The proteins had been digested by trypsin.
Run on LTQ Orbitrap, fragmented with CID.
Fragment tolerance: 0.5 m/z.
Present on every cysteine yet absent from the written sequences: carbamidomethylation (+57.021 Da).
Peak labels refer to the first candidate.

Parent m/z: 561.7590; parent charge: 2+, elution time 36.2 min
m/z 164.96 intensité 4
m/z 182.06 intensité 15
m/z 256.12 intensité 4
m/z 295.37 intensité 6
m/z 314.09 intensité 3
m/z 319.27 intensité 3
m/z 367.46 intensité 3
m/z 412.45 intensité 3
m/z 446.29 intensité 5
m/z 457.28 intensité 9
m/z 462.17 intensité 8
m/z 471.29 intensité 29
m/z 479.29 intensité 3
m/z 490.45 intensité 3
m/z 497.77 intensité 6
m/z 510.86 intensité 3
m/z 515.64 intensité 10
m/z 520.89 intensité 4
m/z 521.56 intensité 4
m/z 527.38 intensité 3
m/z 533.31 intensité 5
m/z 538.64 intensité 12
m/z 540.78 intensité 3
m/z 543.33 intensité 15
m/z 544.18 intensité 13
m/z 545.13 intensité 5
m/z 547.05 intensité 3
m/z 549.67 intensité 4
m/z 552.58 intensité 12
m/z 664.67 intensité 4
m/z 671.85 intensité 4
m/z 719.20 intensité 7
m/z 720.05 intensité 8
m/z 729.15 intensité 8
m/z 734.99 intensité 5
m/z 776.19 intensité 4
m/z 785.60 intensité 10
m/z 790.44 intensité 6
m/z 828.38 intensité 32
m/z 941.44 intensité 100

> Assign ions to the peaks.
y1 182.06, y2 295.37, b8(2+) 471.29, y8(2+) 533.31, b7 828.38, b8 941.44

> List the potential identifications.
#1 GLHDEFELY: strong, 95%

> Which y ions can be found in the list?
y1, y2 and y8.

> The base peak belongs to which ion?
The ion at m/z 941.44 is b8, corresponding to the first 8 residues (GLHDEFEL), charge 1+.